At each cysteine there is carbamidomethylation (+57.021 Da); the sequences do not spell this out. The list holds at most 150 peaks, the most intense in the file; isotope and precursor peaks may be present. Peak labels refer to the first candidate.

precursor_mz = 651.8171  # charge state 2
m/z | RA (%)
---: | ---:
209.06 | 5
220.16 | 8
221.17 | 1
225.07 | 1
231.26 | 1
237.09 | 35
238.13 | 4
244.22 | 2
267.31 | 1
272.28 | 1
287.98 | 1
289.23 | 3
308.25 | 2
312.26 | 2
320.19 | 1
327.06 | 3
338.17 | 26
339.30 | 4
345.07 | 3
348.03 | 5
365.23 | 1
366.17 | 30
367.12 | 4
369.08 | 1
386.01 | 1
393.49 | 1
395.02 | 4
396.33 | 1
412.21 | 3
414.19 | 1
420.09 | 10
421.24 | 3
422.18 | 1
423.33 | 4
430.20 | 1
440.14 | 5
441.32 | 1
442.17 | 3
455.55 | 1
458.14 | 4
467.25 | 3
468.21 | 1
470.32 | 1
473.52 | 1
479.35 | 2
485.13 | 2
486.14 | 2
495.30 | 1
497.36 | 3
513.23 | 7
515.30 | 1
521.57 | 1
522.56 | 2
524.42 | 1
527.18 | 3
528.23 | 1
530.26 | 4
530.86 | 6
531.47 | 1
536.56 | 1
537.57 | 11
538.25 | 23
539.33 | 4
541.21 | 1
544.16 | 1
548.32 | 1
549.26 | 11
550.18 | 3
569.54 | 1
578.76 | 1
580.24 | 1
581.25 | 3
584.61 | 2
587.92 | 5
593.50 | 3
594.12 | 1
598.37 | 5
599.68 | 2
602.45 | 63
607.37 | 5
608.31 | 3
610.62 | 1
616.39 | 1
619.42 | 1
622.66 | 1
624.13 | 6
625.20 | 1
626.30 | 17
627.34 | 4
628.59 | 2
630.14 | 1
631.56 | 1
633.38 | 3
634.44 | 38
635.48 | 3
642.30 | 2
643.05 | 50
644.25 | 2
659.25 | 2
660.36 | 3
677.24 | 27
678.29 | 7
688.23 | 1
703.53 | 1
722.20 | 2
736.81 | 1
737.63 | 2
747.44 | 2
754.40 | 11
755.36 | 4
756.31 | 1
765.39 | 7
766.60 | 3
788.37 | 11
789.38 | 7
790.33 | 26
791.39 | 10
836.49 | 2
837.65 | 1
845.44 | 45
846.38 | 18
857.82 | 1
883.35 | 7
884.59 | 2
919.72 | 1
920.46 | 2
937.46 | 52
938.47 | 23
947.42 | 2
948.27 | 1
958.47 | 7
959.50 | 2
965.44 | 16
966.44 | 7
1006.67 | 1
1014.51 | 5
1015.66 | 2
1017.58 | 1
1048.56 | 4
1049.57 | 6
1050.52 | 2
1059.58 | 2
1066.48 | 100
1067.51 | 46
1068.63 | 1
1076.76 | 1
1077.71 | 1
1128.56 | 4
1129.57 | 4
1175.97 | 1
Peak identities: 289.23 [y2], 420.09 [y3], 549.26 [y4], 677.24 [y5], 790.33 [y6], 937.46 [y7], 1066.48 [y8], 602.45 [y9(2+)], 237.09 [b2], 366.17 [b3], 513.23 [b4], 626.30 [b5], 754.40 [b6], 883.35 [b7], 1014.51 [b8], 1128.56 [b9], 659.25 [y5-18], 1048.56 [y8-18], 209.06 [a2], 338.17 [a3], 643.05 [precursor-18(2+)], 367.12 [b3 isotope], 421.24 [y3 isotope], 550.18 [y4 isotope], 627.34 [b5 isotope], 678.29 [y5 isotope], 755.36 [b6 isotope], 791.39 [y6 isotope], 938.47 [y7 isotope], 1015.66 [b8 isotope], 1067.51 [y8 isotope]
Likeliest peptide: VHEFLQEMNR
Estimated confidence: near certain, 99%
Molecular formula: C56H87N17O17S
Precursor mass error: +0.8 ppm
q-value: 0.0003
Protein: oligo-1,6-glucosidase (HNR31_001490, A0A7W0C023)
Protein's organism: Thermaerobacillus caldiproteolyticus
Measured neutral mass: 1301.620 Da

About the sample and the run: Sample: Thermaerobacillus caldiproteolyticus. Peptides were produced with trypsin as the protease. Which instrument and fragmentation? LTQ Orbitrap Elite and CID. Fragments were measured at unit resolution, so match them within 0.5 m/z.